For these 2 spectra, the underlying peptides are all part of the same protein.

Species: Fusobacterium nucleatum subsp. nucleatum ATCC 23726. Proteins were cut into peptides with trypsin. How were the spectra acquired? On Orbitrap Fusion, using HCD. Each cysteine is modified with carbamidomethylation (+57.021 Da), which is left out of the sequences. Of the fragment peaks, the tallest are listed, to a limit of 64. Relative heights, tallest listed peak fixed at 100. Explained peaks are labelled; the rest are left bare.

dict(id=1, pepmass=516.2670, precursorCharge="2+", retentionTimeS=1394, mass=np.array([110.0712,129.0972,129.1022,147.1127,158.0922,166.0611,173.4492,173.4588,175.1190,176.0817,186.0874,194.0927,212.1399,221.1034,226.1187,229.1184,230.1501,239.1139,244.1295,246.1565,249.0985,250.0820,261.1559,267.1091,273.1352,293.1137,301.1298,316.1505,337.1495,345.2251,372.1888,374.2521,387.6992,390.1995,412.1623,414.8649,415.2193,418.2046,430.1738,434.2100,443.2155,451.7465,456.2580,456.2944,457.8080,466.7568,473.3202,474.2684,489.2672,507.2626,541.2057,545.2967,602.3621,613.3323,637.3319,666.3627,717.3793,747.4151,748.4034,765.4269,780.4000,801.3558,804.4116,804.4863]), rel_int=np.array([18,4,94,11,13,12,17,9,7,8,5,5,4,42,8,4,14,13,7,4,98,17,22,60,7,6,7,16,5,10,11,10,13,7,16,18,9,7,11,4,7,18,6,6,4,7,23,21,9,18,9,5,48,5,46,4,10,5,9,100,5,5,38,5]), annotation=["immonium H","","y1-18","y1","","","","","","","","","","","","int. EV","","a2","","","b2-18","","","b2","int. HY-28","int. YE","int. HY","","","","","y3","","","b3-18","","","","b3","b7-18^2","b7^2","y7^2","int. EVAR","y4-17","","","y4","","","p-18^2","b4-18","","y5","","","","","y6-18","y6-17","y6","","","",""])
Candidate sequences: {"EHYEVARK": "99%"}

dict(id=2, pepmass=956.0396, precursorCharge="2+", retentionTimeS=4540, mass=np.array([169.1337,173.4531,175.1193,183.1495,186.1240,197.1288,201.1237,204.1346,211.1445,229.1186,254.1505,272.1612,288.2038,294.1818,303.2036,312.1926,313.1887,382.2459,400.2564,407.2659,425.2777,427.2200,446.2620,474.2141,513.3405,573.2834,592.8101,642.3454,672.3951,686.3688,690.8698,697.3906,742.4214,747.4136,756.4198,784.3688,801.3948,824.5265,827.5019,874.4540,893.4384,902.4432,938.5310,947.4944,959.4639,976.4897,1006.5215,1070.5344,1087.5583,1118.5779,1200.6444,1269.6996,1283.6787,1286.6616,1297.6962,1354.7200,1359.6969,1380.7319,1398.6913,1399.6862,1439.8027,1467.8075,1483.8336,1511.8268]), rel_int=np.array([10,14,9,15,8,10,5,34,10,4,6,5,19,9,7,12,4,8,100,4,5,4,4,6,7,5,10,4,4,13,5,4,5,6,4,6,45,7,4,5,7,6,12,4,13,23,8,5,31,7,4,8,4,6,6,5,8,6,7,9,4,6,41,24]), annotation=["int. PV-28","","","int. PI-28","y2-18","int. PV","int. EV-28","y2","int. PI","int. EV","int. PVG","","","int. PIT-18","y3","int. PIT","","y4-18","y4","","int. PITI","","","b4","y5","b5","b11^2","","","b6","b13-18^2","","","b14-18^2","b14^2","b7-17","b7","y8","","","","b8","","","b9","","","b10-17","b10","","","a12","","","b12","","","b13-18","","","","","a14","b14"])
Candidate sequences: {"RGMEVIDTGKPITIPVGK": "99%"}

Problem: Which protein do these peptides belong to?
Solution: ATP synthase subunit beta (atpD, Q8RGE2).

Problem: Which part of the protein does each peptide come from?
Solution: RGMEVIDTGKPITIPVGK (64-81), EHYEVARK (353-360).

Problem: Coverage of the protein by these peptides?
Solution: 6% coverage, from 26 of 462 residues.